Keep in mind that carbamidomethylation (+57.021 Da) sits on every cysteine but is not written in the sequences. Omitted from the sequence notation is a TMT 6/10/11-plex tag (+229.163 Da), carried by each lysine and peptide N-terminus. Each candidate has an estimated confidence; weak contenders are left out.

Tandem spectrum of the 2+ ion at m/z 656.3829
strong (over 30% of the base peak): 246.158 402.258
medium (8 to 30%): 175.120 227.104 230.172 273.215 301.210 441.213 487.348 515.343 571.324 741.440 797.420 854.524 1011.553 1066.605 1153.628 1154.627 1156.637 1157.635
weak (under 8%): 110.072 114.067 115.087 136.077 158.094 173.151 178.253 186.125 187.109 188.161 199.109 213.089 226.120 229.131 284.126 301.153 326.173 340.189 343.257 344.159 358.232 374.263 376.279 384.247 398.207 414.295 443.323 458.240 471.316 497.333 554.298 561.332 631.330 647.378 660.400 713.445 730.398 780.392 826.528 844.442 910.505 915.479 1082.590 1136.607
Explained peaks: 175.120: y1; 246.158: y2; 458.240: y4; 571.324: y5; 797.420: y7; 910.505: y8; 1011.553: y9; 301.210: b1; 402.258: b2; 515.343: b3; 741.440: b5; 854.524: b6; 1066.605: b8; 158.094: y1-17; 229.131: y2-17; 344.159: y3-17; 441.213: y4-17; 554.298: y5-17; 780.392: y7-17; 384.247: b2-18; 497.333: b3-18; 273.215: a1; 374.263: a2; 487.348: a3; 713.445: a5; 826.528: a6; 647.378: parent-18^2+; 199.109: PE-28 internal; 213.089: PD internal; 227.104: PE internal; 284.126: PDA internal; 326.173: LPD internal; 340.189: LPE internal; 230.172: whole tag
Possible peptides: {"ATLPELPDAR": "99%"}
Modifications: only the fixed ones
Share of listed intensity explained: 76%
Cleavages seen: 7 of 9
Precursor neutral mass: 1310.751 Da
Residues the ladder does not order: P4-E5, P7-D8

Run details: Taxon: Desulfitobacterium hafniense DCB-2. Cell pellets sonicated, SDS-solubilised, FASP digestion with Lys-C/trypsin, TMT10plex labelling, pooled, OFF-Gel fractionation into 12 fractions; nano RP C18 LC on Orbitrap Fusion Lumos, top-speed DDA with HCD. Conditions of this sample: strain: DCB-2; material: cells; extract: OFF-Gel peptide fraction; fraction: 02. The proteins were cleaved with trypsin. Measured on Orbitrap Fusion Lumos (HCD).